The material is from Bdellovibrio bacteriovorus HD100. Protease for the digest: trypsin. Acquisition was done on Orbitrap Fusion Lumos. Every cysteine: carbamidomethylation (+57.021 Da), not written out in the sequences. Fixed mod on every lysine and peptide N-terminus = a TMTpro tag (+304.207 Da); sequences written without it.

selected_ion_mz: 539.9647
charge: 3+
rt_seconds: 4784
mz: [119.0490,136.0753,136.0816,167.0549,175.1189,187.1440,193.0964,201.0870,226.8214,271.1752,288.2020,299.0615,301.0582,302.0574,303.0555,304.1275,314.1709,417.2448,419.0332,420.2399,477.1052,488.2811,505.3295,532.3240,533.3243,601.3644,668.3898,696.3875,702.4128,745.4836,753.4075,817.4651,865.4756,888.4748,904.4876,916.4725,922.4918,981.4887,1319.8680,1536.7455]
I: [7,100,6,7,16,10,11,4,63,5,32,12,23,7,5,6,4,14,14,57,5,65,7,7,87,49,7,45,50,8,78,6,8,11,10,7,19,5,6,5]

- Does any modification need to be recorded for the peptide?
  No, none.

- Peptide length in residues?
  11 amino acid residues.

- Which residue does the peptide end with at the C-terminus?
  That is arginine (R).

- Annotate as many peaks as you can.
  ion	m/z
y1	175.1189
y2	288.2020
y3	417.2448
y4	488.2811
y5	601.3644
y6	702.4128
y7	865.4756
y8	922.4918
b1	420.2399
b2	533.3243
b3	696.3875
b4	753.4075
b5	916.4725
y2-NH3	271.1752
y8-H2O	904.4876
a2	505.3295
a3	668.3898
a5	888.4748
internal AE	201.0870
internal LAE	314.1709
imm. Y	136.0753

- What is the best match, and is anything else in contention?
  DLYGYTLAELR (0.99)

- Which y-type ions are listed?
  y1, y2, y3, y4, y5, y6, y7 and y8.

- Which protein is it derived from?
  histidine kinase (Bd1657, Q6MMH4), residues 43 to 53.

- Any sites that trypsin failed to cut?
  No.

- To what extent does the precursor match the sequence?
  The mass error is -0.7 ppm, as the calculated m/z is 539.9651.